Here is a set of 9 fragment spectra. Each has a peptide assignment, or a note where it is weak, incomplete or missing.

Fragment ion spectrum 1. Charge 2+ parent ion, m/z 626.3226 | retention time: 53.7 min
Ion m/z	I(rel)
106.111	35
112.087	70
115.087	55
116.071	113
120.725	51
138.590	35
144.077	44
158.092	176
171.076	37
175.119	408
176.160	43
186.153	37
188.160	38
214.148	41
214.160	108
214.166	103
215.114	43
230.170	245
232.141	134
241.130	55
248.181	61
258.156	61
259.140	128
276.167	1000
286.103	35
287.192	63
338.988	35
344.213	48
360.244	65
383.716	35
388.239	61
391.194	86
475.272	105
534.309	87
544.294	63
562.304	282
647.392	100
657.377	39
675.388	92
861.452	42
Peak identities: 175.119: y1, 276.167: y2, 391.194: y3, 287.192: b1, 388.239: b2, 475.272: b3, 562.304: b4, 675.388: b5, 861.452: b7, 158.092: y1-NH3, 258.156: y2-H2O, 259.140: y2-NH3, 544.294: b4-H2O, 657.377: b5-H2O, 360.244: a2, 534.309: a4, 647.392: a5, 112.087: imm R-NH3, 230.170: tag ion
Rank 1: [TMT6plex]-GTSSLADDTR (prob. 0.99)

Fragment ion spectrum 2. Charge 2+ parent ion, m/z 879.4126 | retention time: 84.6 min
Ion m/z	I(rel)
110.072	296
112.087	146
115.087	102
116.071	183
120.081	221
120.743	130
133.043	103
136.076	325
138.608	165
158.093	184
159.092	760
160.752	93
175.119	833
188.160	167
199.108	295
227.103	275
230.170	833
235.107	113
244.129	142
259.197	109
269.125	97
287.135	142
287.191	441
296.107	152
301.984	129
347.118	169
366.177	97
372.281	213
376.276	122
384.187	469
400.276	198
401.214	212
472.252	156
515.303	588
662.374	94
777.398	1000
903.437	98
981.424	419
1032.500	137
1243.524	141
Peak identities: 175.119: y1, 401.214: y3, 472.252: y4, 981.424: y7, 1243.524: y9, 287.191: b1, 400.276: b2, 515.303: b3, 662.374: b4, 777.398: b5, 158.093: y1-NH3, 287.135: y2-NH3, 384.187: y3-NH3, 259.197: a1, 372.281: a2, 199.108: int. PE-CO, 227.103: int. PE, 235.107: int. YA, 347.118: int. WC[Carbamidomethyl], 112.087: imm R-NH3, 120.081: imm F, 133.043: imm C(cam), 136.076: imm Y, 159.092: imm W, 230.170: tag ion
Rank 1: [TMT6plex]-GLDFDWC[Carbamidomethyl]YAPER (prob. 0.99)

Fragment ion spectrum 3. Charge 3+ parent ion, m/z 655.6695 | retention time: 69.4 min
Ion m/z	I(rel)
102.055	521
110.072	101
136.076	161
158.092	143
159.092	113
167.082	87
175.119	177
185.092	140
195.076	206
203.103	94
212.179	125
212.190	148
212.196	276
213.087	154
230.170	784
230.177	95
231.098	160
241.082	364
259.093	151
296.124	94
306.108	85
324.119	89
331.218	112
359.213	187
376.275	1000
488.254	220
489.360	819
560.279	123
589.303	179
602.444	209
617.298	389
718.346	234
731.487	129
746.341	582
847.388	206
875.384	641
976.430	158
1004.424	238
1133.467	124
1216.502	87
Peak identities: 376.275: y1, 489.360: y2, 602.444: y3, 731.487: y4, 359.213: b1, 488.254: b2, 617.298: b3, 746.341: b4, 875.384: b5, 1004.424: b6, 1133.467: b7, 1216.502: b8-H2O, 331.218: a1, 589.303: a3, 718.346: a4, 847.388: a5, 976.430: a6, 203.103: int. ET-CO, 213.087: int. ET-H2O, 231.098: int. ET, 241.082: int. EE-H2O, 259.093: int. EE, 102.055: imm E, 230.170: tag ion
Rank 1: [TMT6plex]-EEEEEEETEIIK[TMT6plex] (prob. 0.99)

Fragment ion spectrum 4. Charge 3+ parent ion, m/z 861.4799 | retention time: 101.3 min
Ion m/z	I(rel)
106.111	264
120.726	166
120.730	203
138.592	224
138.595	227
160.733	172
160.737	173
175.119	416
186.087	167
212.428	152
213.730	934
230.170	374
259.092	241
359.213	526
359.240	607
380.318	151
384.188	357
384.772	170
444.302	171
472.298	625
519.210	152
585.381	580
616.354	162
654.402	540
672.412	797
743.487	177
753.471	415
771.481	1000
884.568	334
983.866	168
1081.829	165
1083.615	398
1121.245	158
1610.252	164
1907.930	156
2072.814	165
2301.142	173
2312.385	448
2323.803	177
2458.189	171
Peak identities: 175.119: y1, 359.240: y3, 1083.615: y10, 359.213: b1, 472.298: b2, 585.381: b3, 672.412: b4, 771.481: b5, 884.568: b6, 654.402: b4-H2O, 753.471: b5-H2O, 444.302: a2, 743.487: a5, 186.087: int. GQ, 259.092: int. EE, 384.188: int. GQTP, 230.170: tag ion
Rank 1: [TMT6plex]-ELISVLEEAGQTPSQALLDLAR (prob. 0.70) / [TMT6plex]-ELISVLEEAGQTPSAQLLDLAR (prob. 0.20)

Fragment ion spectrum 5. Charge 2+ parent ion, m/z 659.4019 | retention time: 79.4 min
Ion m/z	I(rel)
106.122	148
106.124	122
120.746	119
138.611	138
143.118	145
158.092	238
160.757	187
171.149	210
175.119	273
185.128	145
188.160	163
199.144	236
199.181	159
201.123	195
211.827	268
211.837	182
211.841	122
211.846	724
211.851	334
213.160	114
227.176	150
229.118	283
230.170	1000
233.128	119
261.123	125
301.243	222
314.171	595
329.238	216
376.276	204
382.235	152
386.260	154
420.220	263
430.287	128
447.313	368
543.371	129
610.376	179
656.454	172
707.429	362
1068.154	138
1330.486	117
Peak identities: 175.119: y1, 420.220: y4, 329.238: b1, 430.287: b2, 543.371: b3, 656.454: b4, 158.092: y1-NH3, 301.243: a1, 230.170: tag ion
Rank 1: [TMT6plex]-VTLLIESGTR (prob. 0.99)

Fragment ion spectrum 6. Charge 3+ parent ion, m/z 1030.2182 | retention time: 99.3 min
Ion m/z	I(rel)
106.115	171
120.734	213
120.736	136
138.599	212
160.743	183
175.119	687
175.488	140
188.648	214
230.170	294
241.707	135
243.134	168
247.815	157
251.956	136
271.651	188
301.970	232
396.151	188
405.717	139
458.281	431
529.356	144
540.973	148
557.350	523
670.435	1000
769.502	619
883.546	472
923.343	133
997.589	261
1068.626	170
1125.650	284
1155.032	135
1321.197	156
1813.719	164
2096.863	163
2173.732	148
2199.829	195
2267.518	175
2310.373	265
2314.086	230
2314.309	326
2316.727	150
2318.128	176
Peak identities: 175.119: y1, 458.281: b2, 557.350: b3, 670.435: b4, 769.502: b5, 883.546: b6, 997.589: b7, 1068.626: b8, 1125.650: b9, 529.356: a3, 243.134: int. LE, 230.170: tag ion
Rank 1: [TMT6plex]-IDVLVNNAGILELGSIENTSLEQFDR (prob. 0.90)

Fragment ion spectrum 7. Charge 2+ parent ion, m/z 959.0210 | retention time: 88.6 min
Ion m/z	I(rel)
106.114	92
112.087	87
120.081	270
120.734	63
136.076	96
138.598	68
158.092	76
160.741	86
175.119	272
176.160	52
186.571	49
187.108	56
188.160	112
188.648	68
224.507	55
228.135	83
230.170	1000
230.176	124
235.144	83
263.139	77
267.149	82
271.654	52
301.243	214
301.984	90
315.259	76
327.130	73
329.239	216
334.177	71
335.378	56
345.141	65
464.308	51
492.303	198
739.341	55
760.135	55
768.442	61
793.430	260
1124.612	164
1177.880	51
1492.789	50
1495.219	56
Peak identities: 175.119: y1, 768.442: y6, 1124.612: y9, 329.239: b1, 492.303: b2, 793.430: b5, 158.092: y1-NH3, 301.243: a1, 464.308: a2, 327.130: int. QES-H2O, 334.177: int. SVF, 345.141: int. QES, 112.087: imm R-NH3, 120.081: imm F, 136.076: imm Y, 230.170: tag ion
Rank 1: [TMT6plex]-VYVSDVQESVFFIR (prob. 0.90)

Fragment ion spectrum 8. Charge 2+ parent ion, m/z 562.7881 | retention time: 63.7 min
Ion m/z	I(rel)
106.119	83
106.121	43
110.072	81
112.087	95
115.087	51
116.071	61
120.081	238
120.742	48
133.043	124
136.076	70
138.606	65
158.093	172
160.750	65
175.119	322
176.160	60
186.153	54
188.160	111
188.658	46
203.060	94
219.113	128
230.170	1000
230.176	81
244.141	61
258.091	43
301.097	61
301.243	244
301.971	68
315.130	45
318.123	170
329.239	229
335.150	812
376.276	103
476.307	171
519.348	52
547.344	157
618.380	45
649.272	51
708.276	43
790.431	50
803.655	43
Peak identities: 175.119: y1, 335.150: y2, 649.272: y6, 329.239: b1, 476.307: b2, 547.344: b3, 618.380: b4, 790.431: b6, 158.093: y1-NH3, 318.123: y2-NH3, 301.243: a1, 519.348: a3, 219.113: int. FA, 315.130: int. AAGD, 112.087: imm R-NH3, 120.081: imm F, 133.043: imm C(cam), 230.170: tag ion
Rank 1: [TMT6plex]-VFAAGDC[Carbamidomethyl]R (prob. 0.99)

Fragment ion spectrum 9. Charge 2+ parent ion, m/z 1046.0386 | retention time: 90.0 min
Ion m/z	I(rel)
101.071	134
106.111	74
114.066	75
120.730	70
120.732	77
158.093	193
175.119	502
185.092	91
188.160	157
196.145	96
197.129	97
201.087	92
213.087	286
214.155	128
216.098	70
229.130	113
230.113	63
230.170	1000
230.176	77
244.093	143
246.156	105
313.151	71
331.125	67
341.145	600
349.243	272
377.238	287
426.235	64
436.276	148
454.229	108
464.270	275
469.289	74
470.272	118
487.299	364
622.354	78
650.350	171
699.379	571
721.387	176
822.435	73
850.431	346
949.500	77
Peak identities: 175.119: y1, 246.156: y2, 487.299: y4, 699.379: y6, 377.238: b1, 464.270: b2, 650.350: b3, 721.387: b4, 850.431: b5, 949.500: b6, 158.093: y1-NH3, 229.130: y2-NH3, 469.289: y4-H2O, 470.272: y4-NH3, 349.243: a1, 436.276: a2, 622.354: a3, 822.435: a5, 185.092: int. DP-CO, 201.087: int. AE, 213.087: int. DP, 216.098: int. SQ, 244.093: int. QD, 331.125: int. SQD, 341.145: int. QDP, 454.229: int. PDQI, 101.071: imm Q, 230.170: tag ion
Rank 1: [TMT6plex]-FSWAEVLSQDPDQIAR (prob. 0.99)

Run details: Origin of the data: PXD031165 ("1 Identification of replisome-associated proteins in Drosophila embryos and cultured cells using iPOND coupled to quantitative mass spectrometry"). The sample under study is from Drosophila melanogaster. iPOND (isolation of proteins on nascent DNA) coupled to TMT quantitative proteomics was used to identify replication fork-associated proteins in post-MZT Drosophila embryos and cultured S2 cells. EdU pulse-labelled samples were compared with thymidine chase controls across biological replicates multiplexed in one TMT experiment per system. Recorded for this sample: material: whole embryos; time: 3-5 h after egg laying (post-MZT); extract: iPOND streptavidin pull-down of EdU-labelled nascent chromatin; multiplexed conditions: EdU pulse and thymidine chase replicates. The enzyme used for digestion was trypsin. MS2 fragmentation method: HCD.